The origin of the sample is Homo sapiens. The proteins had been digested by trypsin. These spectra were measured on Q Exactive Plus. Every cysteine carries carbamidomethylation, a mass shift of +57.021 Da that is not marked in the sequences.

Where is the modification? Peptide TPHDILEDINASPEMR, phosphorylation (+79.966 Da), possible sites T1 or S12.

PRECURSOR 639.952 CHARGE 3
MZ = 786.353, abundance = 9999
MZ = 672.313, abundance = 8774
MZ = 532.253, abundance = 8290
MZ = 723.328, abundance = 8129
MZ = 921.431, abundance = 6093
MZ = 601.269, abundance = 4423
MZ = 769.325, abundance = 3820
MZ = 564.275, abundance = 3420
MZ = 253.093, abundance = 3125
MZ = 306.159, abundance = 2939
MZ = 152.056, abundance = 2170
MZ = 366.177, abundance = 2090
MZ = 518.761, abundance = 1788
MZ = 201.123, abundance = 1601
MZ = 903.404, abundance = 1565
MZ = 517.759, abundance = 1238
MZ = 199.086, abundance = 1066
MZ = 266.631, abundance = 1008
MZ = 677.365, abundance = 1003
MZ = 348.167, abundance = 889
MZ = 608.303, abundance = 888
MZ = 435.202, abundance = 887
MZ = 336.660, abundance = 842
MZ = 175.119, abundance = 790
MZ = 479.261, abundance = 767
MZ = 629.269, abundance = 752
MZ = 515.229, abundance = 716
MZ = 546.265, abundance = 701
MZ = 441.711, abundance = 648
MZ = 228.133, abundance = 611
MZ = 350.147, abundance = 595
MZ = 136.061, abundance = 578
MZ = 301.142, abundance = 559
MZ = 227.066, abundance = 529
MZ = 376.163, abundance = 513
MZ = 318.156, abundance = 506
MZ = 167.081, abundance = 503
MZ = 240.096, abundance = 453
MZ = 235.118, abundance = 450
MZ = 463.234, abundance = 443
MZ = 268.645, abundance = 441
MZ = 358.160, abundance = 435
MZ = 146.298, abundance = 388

The modified site is S12, giving TPHDILEDINAS[Phospho]PEMR. Fits S12, not T1: b9++ at 517.759, b5 at 564.275 and b8 at 921.431.

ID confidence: 99%
Peak annotations: y1 (175.12), internal IN (228.13), internal PH (235.12), internal HD (253.09), y4++ (266.63), y5-H3PO4++ (301.14), y2 (306.16), b3-H2O (318.16), y6-H3PO4++ (336.66), internal PHD (350.15), internal LED (358.16), internal HDI (366.18), y3 (435.20), internal HDIL (479.26), y4-NH3 (515.23), b9++ (517.76), y4 (532.25), b5-H2O (546.27), b5 (564.28), y6-H3PO4 (672.31), b6 (677.37), y7-H3PO4 (786.35), b8 (921.43)